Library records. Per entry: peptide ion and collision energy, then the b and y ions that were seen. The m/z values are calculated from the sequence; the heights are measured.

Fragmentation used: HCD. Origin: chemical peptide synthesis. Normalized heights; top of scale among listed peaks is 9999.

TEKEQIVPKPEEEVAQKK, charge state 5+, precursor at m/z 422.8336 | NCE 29
529.280; 9999 "y9^2"
428.238; 7441 "y11^3"
641.854; 6147 "y11^2"
474.303; 5649 "y4"
275.208; 3674 "y2"
147.113; 3357 "y1"
1057.552; 2683 "y9"
616.294; 2189 "b5"
353.189; 1664 "y9^3"
573.372; 1638 "y5"
593.327; 1621 "y10^2"
729.378; 1556 "b6"
287.190; 1329 "y5^2"
403.266; 1305 "y3"
831.457; 1158 "y7"
461.261; 1125 "y12^3"
231.098; 957 "b2"
237.655; 954 "y4^2"
691.388; 740 "y12^2"
702.414; 638 "y6"
488.235; 583 "b4"
365.193; 400 "b6^2"
308.650; 400 "b5^2"
828.446; 390 "b7"
960.500; 300 "y8"
480.753; 280 "y8^2"
359.193; 238 "b3"
747.930; 223 "y13^2"
704.870; 222 "b12^2"
575.827; 208 "b10^2"
769.391; 205 "b13^2"
584.656; 204 "y15^3"
627.354; 194 "y16^3"
395.887; 191 "y10^3"
498.956; 165 "y13^3"

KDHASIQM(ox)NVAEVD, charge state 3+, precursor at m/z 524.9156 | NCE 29
670.817; 9999 "b12^2"
134.045; 8686 "y1"
570.777; 8422 "b10^2"
606.296; 7529 "b11^2"
521.243; 5995 "b9^2"
233.113; 4677 "y2"
665.309; 1920 "y12^2"
464.221; 1261 "b8^2"
720.351; 852 "b13^2"
652.341; 729 "b6"
539.257; 704 "b5"
381.188; 688 "b3"
452.225; 649 "b4"
780.400; 597 "b7"
1041.478; 521 "b9"
927.435; 475 "b8"
390.704; 310 "b7^2"
244.129; 244 "b2"

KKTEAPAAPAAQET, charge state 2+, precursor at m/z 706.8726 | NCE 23
647.344; 9999 "b13^2"
582.822; 4326 "b12^2"
797.452; 4243 "b8"
616.294; 4196 "y6"
558.325; 2279 "b5"
855.421; 1459 "y9"
1036.579; 1177 "b11"
518.793; 887 "b11^2"
377.167; 792 "y3"
1164.637; 755 "b12"
726.414; 730 "b7"
965.541; 699 "b10"
687.331; 663 "y7"
249.108; 611 "y2"
487.287; 427 "b4"
448.204; 344 "y4"
483.274; 330 "b10^2"
926.458; 309 "y10"
257.197; 281 "b2"
120.066; 192 "y1"
655.377; 160 "b6"
894.504; 118 "b9"
1284.643; 115 "y13"
1156.548; 111 "y12"
447.756; 94 "b9^2"
358.245; 93 "b3"
1055.500; 79 "y11"
758.368; 74 "y8"

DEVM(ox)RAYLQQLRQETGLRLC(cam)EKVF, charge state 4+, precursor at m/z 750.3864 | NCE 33
166.086; 9999 "y1"
912.130; 7192 "b22^3"
265.155; 4731 "y2"
245.077; 4008 "b2"
869.432; 2898 "b21^3"
735.380; 1828 "b18^3"
945.153; 1207 "b23^3"
951.508; 846 "y7"
881.382; 698 "b7"
885.800; 665 "y21^3"
718.319; 659 "b6"
888.939; 582 "b14^2"
344.145; 575 "b3"
795.407; 455 "y6"
826.418; 450 "b20^3"
611.834; 443 "y10^2"
393.250; 443 "y3"
994.466; 388 "b8"
740.385; 378 "y12^2"
836.788; 369 "y20^3"
359.663; 345 "b6^2"
760.388; 319 "b12^2"
706.721; 280 "y17^3"
197.128; 238 "y3^2"
324.145; 232 "b5^2"
918.823; 224 "y22^3"
647.282; 218 "b5"
761.076; 210 "y18^3"
441.195; 200 "b7^2"
625.795; 180 "b10^2"
497.737; 159 "b8^2"
561.766; 159 "b9^2"

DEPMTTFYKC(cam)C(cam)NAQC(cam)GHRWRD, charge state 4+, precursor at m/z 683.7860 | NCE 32
753.991; 9999 "y17^3"
810.322; 5790 "y12^2"
245.077; 4841 "b2"
830.022; 4777 "y19^3"
797.671; 4033 "y18^3"
720.309; 3213 "y16^3"
874.370; 3105 "y13^2"
686.626; 2949 "y15^3"
955.901; 2627 "y14^2"
730.307; 2047 "y11^2"
637.603; 1864 "y14^3"
1130.483; 1570 "y17^2"
583.249; 1479 "y13^3"
1029.436; 1117 "y15^2"
650.292; 994 "y10^2"
1079.959; 934 "y16^2"
593.270; 902 "y9^2"
342.130; 608 "b3"
134.045; 488 "y1"
1196.004; 401 "y18^2"
557.752; 401 "y8^2"
540.551; 293 "y12^3"
493.722; 233 "y7^2"